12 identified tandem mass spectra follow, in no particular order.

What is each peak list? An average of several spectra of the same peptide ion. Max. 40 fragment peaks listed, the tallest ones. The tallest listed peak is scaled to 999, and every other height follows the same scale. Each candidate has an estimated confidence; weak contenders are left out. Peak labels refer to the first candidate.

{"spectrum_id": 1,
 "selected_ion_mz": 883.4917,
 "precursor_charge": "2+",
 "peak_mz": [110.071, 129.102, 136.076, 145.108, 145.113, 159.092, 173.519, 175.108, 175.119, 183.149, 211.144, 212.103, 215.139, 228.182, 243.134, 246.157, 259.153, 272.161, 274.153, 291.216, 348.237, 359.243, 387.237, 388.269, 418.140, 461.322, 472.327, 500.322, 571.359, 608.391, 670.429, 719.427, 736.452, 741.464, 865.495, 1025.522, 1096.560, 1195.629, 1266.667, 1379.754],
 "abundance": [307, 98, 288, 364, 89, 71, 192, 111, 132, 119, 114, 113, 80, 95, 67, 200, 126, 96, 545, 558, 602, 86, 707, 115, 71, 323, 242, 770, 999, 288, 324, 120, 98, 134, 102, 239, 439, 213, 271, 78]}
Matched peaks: 291.216 [y1 +K(itraq4)], 348.237 [y2 +G], 461.322 [y3 +L], 608.391 [y4 +F], 736.452 [y5 +Q], 865.495 [y6 +E], 1025.522 [y7 +C(cam)], 1096.560 [y8 +A], 1195.629 [y9 +V], 1266.667 [y10 +A], 1379.754 [y11 +L], 274.153 [b1 +(itraq4)-E], 387.237 [b2 +L], 500.322 [b3 +L], 571.359 [b4 +A], 670.429 [b5 +V], 741.464 [b6 +A], 719.427 [y5-NH3], 246.157 [a1], 359.243 [a2], 472.327 [a3], 418.140 [C(cam)EQ internal], 145.108 [whole tag]
Likeliest peptide: (itraq4)-ELLAVAC(cam)EQFLGK(itraq4)
P(correct): 99%

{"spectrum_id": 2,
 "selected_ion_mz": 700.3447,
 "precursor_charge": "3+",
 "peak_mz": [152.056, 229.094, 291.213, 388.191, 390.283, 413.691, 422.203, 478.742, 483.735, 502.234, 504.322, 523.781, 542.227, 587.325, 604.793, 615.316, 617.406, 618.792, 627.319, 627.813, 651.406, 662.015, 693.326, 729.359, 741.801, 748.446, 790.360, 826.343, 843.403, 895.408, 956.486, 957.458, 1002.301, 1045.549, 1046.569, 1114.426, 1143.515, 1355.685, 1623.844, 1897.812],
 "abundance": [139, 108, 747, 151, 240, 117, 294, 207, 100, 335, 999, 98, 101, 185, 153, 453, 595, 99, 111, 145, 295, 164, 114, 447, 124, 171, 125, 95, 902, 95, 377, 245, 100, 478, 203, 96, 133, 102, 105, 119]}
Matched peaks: 291.213 [y1 +K(itraq4)], 390.283 [y2 +V], 504.322 [y3 +N], 617.406 [y4 +I], 748.446 [y5 +M], 388.191 [b3 +(itraq4)-GAD], 502.234 [b4 +N], 615.316 [b5 +I], 729.359 [b6 +N], 843.403 [b7 +N], 956.486 [b8 +I], 1045.549 [y8-H3PO4], 587.325 [a5], 229.094 [NN internal], 1046.569 [y8-H3PO4+i]
Likeliest peptide: (itraq4)-GADNINNINS(ph)NMINVK(itraq4)
P(correct): 99%

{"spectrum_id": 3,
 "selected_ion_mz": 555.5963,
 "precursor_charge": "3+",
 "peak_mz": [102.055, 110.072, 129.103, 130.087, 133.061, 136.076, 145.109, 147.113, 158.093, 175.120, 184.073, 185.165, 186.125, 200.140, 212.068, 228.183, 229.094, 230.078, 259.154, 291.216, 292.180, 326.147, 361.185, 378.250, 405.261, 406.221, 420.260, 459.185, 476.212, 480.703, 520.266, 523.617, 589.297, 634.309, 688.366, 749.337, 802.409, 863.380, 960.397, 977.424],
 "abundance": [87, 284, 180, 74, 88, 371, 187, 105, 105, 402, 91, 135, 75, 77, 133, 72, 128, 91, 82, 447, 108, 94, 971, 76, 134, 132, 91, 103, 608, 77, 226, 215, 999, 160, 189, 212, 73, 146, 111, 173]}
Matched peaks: 175.120 [y1 +R], 361.185 [y3 +GE], 476.212 [y4 +D], 589.297 [y5 +I], 688.366 [y6 +V], 802.409 [y7 +N], 292.180 [b1 +(itraq4)-F], 406.221 [b2 +N], 520.266 [b3 +N], 634.309 [b4 +N], 749.337 [b5 +D], 863.380 [b6 +N], 977.424 [b7 +N], 158.093 [y1-NH3], 459.185 [y4-NH3], 960.397 [b7-NH3], 229.094 [NN internal], 230.078 [ND internal], 102.055 [imm(E)], 145.109 [whole tag]
Likeliest peptide: (itraq4)-FNNNDNNVIDGER
P(correct): 99%

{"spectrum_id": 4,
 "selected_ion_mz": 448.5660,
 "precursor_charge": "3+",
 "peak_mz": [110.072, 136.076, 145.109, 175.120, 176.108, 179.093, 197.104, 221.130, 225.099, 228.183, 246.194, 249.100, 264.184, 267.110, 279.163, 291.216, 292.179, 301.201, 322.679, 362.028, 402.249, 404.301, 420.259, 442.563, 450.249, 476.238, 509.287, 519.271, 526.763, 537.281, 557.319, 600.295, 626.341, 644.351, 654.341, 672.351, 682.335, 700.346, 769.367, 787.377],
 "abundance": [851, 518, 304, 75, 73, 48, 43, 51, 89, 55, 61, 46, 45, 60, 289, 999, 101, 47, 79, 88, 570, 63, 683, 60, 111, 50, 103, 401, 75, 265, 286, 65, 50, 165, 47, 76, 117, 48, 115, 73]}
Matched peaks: 291.216 [y1 +K(itraq4)], 420.259 [y2 +E], 557.319 [y3 +H], 279.163 [y3²⁺], 644.351 [y4 +S], 322.679 [y4²⁺], 476.238 [y7²⁺ +GSY], 526.763 [y8²⁺ +T], 292.179 [b1 +(itraq4)-F], 450.249 [b3 +TG], 537.281 [b4 +S], 700.346 [b5 +Y], 787.377 [b6 +S], 402.249 [y2-H2O], 626.341 [y4-H2O], 519.271 [b4-H2O], 682.335 [b5-H2O], 769.367 [b6-H2O], 264.184 [a1], 509.287 [a4], 442.563 [precursor-H2O³⁺], 672.351 [precursor²⁺], 197.104 [SH-CO internal], 225.099 [SH internal], 249.100 [HE-H2O internal], 267.110 [HE internal], 110.072 [imm(H)], 136.076 [imm(Y)], 145.109 [whole tag]
Likeliest peptide: (itraq4)-FTGSYSHEK(itraq4)
P(correct): 99%

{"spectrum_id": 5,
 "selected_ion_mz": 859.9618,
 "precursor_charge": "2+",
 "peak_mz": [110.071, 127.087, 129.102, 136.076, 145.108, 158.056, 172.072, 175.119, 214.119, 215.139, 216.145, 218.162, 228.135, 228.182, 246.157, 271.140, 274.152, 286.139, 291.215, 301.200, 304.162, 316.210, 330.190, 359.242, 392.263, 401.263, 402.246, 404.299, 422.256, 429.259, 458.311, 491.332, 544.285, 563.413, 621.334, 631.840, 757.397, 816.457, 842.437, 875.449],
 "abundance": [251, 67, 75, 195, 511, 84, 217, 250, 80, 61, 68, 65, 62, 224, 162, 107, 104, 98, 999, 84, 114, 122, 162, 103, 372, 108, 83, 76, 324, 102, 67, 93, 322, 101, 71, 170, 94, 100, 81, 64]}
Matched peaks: 291.215 [y1 +K(itraq4)], 392.263 [y2 +T], 621.334 [y4 +ND], 216.145 [b1 +(itraq4)-A], 330.190 [b2 +N], 429.259 [b3 +V], 544.285 [b4 +D], 757.397 [b6 +VN], 401.263 [a3], 145.108 [whole tag]
Likeliest peptide: (itraq4)-ANVDVNVLENDTK(itraq4)
P(correct): 99%

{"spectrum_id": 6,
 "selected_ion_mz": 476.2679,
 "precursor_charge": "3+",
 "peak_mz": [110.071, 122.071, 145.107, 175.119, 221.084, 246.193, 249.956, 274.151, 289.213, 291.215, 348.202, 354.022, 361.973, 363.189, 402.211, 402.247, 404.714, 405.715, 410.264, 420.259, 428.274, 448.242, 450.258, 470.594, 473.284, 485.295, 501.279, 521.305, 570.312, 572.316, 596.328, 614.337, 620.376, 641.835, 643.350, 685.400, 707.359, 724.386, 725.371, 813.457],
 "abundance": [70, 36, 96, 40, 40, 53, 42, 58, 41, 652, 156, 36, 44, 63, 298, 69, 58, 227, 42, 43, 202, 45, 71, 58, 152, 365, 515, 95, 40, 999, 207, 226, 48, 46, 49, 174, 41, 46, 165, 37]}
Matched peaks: 291.215 [y1 +K(itraq4)], 428.274 [y2 +H], 485.295 [y3 +G], 614.337 [y4 +E], 274.151 [b1 +(itraq4)-E], 402.211 [b2 +Q], 501.279 [b3 +V], 572.316 [b4 +A], 685.400 [b5 +L], 813.457 [b6 +Q], 410.264 [y2-H2O], 596.328 [y4-H2O], 724.386 [y5-H2O], 725.371 [y5-NH3], 363.189 [y5-NH3²⁺], 473.284 [a3], 470.594 [precursor-NH3³⁺], 110.071 [imm(H)], 145.107 [whole tag]
Likeliest peptide: (itraq4)-EQVALQEGHK(itraq4)
P(correct): 99%

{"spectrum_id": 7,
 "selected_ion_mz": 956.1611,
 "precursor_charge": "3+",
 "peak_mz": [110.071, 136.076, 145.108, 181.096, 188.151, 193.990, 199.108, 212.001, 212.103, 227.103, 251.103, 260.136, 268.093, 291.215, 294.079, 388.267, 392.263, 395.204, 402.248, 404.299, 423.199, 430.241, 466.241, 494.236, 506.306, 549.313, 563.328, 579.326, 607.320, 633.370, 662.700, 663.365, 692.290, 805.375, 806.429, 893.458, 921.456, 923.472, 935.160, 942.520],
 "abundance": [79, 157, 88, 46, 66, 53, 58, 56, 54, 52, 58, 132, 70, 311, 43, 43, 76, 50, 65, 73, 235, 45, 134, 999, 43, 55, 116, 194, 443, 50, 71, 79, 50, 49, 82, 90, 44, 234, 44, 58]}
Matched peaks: 402.248 [y3 +LNR], 549.313 [y4 +F], 923.472 [y7 +PYN], 260.136 [b1 +(itraq4)-D], 423.199 [b2 +Y], 494.236 [b3 +A], 607.320 [b4 +I], 395.204 [a2], 466.241 [a3], 579.326 [a4], 181.096 [PT-H2O internal], 199.108 [PT internal], 692.290 [PTDTYN internal], 136.076 [imm(Y)], 145.108 [whole tag]
Likeliest peptide: (itraq4)-DYAIPTDTYNILM(ox)K(itraq4)PYNFLNR
P(correct): 90%

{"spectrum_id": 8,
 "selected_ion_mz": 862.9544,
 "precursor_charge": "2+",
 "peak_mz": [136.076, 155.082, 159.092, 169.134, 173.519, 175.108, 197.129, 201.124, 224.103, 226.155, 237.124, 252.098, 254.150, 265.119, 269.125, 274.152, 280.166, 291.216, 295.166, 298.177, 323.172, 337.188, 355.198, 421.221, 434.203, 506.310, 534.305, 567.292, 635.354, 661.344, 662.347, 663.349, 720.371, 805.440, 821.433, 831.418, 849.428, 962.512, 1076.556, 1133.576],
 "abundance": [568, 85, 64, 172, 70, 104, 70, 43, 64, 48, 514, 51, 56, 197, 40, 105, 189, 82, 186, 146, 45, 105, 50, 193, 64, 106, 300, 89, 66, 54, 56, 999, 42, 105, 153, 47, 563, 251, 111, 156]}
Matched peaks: 295.166 [y2 +YL], 274.152 [b1 +(itraq4)-E], 421.221 [b2 +F], 534.305 [b3 +L], 663.349 [b4 +E], 849.428 [b5 +W], 962.512 [b6 +I], 1076.556 [b7 +N], 1133.576 [b8 +G], 831.418 [b5-H2O], 506.310 [a3], 635.354 [a4], 821.433 [a5], 155.082 [GP internal], 169.134 [PV-CO internal], 197.129 [PV internal], 201.124 [VT internal], 237.124 [TY-CO internal], 254.150 [GPV internal], 265.119 [TY internal], 269.125 [NGP internal], 280.166 [PVT-H2O internal], 298.177 [PVT internal], 355.198 [GPVT internal], 136.076 [imm(Y)], 159.092 [imm(W)]
Likeliest peptide: (itraq4)-EFLEWINGPVTYL
P(correct): 99%

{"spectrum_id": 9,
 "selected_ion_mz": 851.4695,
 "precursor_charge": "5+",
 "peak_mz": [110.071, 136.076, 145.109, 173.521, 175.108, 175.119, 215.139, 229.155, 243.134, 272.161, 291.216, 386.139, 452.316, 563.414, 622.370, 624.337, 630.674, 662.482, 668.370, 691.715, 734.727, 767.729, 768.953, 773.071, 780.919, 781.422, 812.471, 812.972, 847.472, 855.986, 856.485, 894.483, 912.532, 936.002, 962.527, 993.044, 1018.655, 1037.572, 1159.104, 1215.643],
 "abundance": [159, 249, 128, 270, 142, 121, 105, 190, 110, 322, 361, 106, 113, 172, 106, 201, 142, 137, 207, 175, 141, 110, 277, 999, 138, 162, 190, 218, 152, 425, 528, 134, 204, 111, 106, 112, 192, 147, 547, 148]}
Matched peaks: 291.216 [y1 +K(itraq4)], 563.414 [y2 +K(itraq4)], 662.482 [y3 +V], 452.316 [y5²⁺ +QI], 1018.655 [y6 +D], 768.953 [y11²⁺], 812.471 [y12²⁺ +S], 855.986 [y13²⁺ +S], 912.532 [y14²⁺ +L], 780.919 [b11²⁺], 894.483 [b13²⁺ +LN], 691.715 [b16³⁺ +TLA], 734.727 [b17³⁺ +E], 1159.104 [b18²⁺ +D], 773.071 [b18³⁺], 1215.643 [b19²⁺ +L], 847.472 [y13-NH3²⁺], 936.002 [b14-H2O²⁺], 993.044 [b15-NH3²⁺], 215.139 [TL internal], 145.109 [whole tag], 781.422 [b11²⁺+i], 812.972 [y12²⁺+i], 856.485 [y13²⁺+i]
Likeliest peptide: (itraq4)-EMLAREDALK(itraq4)DLNTLAEDLLSSGTFNVDQIVK(itraq4)K(itraq4)
P(correct): 90%

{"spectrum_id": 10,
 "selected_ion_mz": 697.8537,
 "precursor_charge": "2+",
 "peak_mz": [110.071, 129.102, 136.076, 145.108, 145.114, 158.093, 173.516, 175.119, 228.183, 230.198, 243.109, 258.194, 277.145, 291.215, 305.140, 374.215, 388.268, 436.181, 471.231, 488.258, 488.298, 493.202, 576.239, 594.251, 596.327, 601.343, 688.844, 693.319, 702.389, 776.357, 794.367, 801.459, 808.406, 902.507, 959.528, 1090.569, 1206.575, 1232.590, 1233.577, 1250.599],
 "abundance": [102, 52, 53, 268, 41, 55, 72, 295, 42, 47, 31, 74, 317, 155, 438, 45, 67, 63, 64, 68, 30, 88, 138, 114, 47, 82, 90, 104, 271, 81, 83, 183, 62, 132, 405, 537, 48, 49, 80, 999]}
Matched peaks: 175.119 [y1 +R], 374.215 [y3 +QA], 488.258 [y4 +N], 601.343 [y5 +L], 702.389 [y6 +T], 801.459 [y7 +V], 902.507 [y8 +T], 959.528 [y9 +G], 1090.569 [y10 +M], 305.140 [b1 +(itraq4)-C(cam)], 436.181 [b2 +M], 493.202 [b3 +G], 594.251 [b4 +T], 693.319 [b5 +V], 794.367 [b6 +T], 158.093 [y1-NH3], 471.231 [y4-NH3], 576.239 [b4-H2O], 776.357 [b6-H2O], 277.145 [a1], 688.844 [precursor-H2O²⁺], 243.109 [NQ internal], 145.108 [whole tag]
Likeliest peptide: (itraq4)-C(cam)MGTVTLNQAR
P(correct): 99%

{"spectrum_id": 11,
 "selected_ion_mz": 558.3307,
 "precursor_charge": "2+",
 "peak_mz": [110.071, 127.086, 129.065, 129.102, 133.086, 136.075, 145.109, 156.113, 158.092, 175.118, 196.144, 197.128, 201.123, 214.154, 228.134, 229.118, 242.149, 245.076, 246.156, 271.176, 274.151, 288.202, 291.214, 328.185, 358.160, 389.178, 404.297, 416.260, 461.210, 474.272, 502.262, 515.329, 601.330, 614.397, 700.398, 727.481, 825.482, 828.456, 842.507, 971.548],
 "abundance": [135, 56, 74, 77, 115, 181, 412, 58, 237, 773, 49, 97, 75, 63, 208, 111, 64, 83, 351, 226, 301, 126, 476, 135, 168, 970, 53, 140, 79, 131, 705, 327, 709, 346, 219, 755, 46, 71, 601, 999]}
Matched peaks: 175.118 [y1 +R], 288.202 [y2 +I], 416.260 [y3 +Q], 515.329 [y4 +V], 614.397 [y5 +V], 727.481 [y6 +L], 842.507 [y7 +D], 274.151 [b1 +(itraq4)-E], 389.178 [b2 +D], 502.262 [b3 +L], 601.330 [b4 +V], 700.398 [b5 +V], 828.456 [b6 +Q], 158.092 [y1-NH3], 271.176 [y2-NH3], 825.482 [y7-NH3], 246.156 [a1], 474.272 [a3], 201.123 [DL-CO internal], 214.154 [QI-CO internal], 228.134 [VQ internal], 229.118 [DL internal], 242.149 [QI internal], 328.185 [DLV internal], 145.109 [whole tag]
Likeliest peptide: (itraq4)-EDLVVQIR
P(correct): 99%

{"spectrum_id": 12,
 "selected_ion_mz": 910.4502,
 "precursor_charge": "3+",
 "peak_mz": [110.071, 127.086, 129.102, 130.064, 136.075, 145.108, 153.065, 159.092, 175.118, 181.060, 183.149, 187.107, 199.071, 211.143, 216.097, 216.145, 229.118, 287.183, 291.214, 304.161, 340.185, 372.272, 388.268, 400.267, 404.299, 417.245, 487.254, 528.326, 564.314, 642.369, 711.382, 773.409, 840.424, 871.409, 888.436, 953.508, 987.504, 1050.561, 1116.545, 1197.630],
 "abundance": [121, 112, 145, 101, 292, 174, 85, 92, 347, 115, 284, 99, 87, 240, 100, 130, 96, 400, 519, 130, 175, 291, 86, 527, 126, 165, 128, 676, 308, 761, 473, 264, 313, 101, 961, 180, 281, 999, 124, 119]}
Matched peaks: 175.118 [y1 +R], 304.161 [y2 +E], 417.245 [y3 +I], 564.314 [y4 +F], 711.382 [y5 +F], 840.424 [y6 +E], 953.508 [y7 +L], 1050.561 [y8 +P], 1197.630 [y9 +F], 216.145 [b1 +(itraq4)-A], 287.183 [b2 +A], 400.267 [b3 +I], 528.326 [b4 +Q], 642.369 [b5 +N], 773.409 [b6 +M], 888.436 [b7 +D], 987.504 [b8 +V], 1116.545 [b9 +E], 871.409 [b7-NH3], 372.272 [a3], 183.149 [PL-CO internal], 211.143 [PL internal], 216.097 [TN internal], 229.118 [VE internal], 340.185 [PLE internal], 487.254 [FPLE internal], 145.108 [whole tag]
Likeliest peptide: (itraq4)-AAIQNMDVESTNNFPLEFFIER
P(correct): 99%

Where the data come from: Sample species: Plasmodium falciparum. Fragmentation method: HCD.